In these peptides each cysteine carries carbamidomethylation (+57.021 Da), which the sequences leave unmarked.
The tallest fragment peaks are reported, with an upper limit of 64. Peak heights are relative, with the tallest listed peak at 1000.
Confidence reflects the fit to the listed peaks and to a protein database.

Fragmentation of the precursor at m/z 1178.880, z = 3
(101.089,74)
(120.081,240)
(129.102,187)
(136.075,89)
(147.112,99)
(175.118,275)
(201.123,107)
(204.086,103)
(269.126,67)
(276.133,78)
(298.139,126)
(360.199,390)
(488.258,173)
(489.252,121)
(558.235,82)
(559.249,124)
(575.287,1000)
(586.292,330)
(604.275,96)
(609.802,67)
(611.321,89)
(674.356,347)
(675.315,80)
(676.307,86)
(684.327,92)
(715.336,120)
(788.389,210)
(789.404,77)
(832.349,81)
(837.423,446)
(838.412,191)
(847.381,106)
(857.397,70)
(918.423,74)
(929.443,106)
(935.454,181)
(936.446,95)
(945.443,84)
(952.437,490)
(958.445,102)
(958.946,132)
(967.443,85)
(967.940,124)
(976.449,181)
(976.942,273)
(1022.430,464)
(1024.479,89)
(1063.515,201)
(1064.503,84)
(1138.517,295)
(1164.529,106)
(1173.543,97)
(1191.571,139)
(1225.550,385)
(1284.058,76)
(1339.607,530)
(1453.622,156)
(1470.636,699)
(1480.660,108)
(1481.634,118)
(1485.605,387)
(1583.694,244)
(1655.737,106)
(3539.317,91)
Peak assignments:
mz,ion
175.118,y1+ +R
360.199,y3+ +GQ
488.258,y4+ +Q
575.287,y5+ +S
674.356,y6+ +V
837.423,y7+ +Y
952.437,y8+ +D
1138.517,y9+ +W
1225.550,y10+ +S
1339.607,y11+ +N
1470.636,y12+ +M
489.252,b5+
604.275,b6+ +D
675.315,b7+ +A
788.389,b8+ +L
935.454,b9+ +F
1063.515,b10+ +Q
1191.571,b12+ +GA
976.449,b20++
1480.660,b28++
1453.622,y12-NH3+
918.423,b9-NH3+
967.443,b20-H2O++
967.940,b20-NH3++
1024.479,b21-NH3++
276.133,internal FQ
120.081,immonium F
136.075,immonium Y
976.942,b20++ M+1
Rank 1: GKGM[+15.9949]VDALFQGATGMGTQNAIMNSWDYVSQGQR - very strong
Formula: C149H232N44O50S3
Theoretical neutral mass: 3533.6126 Da
Intensity explained: 62%
Observed mass: 3533.618 Da
Residues the ladder does not order: G1-V5, G11-A12, T13-A20, G31-Q32

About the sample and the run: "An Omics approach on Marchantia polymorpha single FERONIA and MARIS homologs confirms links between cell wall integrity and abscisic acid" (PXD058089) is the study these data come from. The sample was taken from Marchantia polymorpha. Recorded for this sample: run type: fraction series; material: thallus with rhizoids; pooled conditions: Tak-1, Tak-2, Mpfer-1, Mpmri-1; extract: strong cation exchange fractionation; fraction: SCX fraction 8. Cleaved with trypsin. Instrument: Q Exactive Plus, HCD.